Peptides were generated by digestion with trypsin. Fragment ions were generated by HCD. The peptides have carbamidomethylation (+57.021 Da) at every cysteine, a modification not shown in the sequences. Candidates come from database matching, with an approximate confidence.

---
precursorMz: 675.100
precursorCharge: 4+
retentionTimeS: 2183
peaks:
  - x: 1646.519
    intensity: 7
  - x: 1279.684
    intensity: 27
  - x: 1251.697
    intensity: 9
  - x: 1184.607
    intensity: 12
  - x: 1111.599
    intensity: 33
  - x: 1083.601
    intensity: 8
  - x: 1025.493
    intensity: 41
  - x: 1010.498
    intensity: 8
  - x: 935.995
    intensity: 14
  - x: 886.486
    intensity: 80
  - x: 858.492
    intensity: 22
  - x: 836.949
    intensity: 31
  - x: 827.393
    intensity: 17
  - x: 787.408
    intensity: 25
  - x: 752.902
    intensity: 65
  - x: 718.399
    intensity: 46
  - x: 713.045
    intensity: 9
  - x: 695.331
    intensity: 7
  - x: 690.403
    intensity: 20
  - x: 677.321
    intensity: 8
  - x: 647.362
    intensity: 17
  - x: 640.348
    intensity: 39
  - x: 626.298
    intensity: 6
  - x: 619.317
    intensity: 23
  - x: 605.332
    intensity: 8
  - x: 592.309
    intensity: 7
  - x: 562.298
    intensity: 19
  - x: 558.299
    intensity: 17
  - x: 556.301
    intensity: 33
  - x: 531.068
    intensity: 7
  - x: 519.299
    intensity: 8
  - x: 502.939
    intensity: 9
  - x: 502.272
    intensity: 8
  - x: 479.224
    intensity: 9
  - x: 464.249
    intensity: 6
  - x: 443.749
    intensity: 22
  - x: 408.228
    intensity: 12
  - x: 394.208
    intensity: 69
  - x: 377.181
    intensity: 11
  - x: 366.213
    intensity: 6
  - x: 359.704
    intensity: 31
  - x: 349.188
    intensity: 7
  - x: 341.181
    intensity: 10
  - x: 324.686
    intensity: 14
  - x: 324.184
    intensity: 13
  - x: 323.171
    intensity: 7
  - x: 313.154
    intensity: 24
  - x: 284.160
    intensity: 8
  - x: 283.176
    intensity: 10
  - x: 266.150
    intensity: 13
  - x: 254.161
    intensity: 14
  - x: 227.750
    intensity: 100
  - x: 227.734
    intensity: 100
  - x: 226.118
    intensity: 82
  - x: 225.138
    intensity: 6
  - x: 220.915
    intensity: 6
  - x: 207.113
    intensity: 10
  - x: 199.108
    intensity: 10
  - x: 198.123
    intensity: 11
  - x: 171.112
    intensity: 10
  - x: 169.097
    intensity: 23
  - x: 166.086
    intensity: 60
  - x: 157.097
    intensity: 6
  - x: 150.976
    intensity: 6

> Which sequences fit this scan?
RPPPAQAPAPQPAPQPAPTPSVGSSFF
Match probability: 0.98

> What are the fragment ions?
166.086 y1; 313.154 y2; 827.393 y8; 1025.493 y10; 254.161 b2; 519.299 b5; 647.362 b6; 324.184 b6^2; 718.399 b7; 359.704 b7^2; 408.228 b8^2; 886.486 b9; 443.749 b9^2; 1111.599 b11; 556.301 b11^2; 1279.684 b13; 640.348 b13^2; 752.902 b15^2; 836.949 b17^2; 935.995 b19^2; 502.272 b5-NH3; 1184.607 b25-NH3^2; 690.403 a7; 858.492 a9; 1083.601 a11; 1251.697 a13; 157.097 int VG; 169.097 int PA; 171.112 int PT-CO; 198.123 int PQ-CO; 199.108 int PT; 226.118 int PQ; 266.150 int PPA; 284.160 int PSV; 323.171 int PQP; 341.181 int PSVG; 394.208 int PPAQ; 464.249 int PAPTP; 562.298 int PPPAQA; 592.309 int PQPAPT; 619.317 int PQPAPQ